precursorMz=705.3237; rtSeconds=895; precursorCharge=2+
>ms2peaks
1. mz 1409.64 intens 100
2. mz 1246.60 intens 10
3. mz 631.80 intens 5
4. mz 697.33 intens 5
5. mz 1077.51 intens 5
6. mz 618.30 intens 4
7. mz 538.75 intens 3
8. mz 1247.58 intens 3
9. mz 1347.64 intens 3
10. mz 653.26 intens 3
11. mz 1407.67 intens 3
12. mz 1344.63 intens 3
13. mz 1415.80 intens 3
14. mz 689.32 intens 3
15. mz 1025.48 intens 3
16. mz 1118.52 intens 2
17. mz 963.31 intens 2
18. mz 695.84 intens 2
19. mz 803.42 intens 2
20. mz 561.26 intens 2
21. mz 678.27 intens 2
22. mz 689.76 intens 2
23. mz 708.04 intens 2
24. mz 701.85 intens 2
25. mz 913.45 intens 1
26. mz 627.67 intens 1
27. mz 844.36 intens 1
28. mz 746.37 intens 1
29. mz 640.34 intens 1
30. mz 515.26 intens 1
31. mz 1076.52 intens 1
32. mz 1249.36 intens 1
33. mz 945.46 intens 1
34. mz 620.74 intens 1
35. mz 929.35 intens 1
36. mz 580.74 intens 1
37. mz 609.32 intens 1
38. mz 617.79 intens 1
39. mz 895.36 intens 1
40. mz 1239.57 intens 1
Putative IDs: {"YPGDKPVATM(ox)WE": "doubtful"}
Interpreted peaks:
b10^2	538.75
b5	561.26
b11^2	631.80
y5	653.26
b10	1076.52
y11	1246.60
p	1409.64

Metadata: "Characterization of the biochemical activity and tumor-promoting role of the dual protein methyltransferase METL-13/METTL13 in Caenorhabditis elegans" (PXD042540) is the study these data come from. Sample source (organism): Caenorhabditis elegans. enzyme=Glu-C.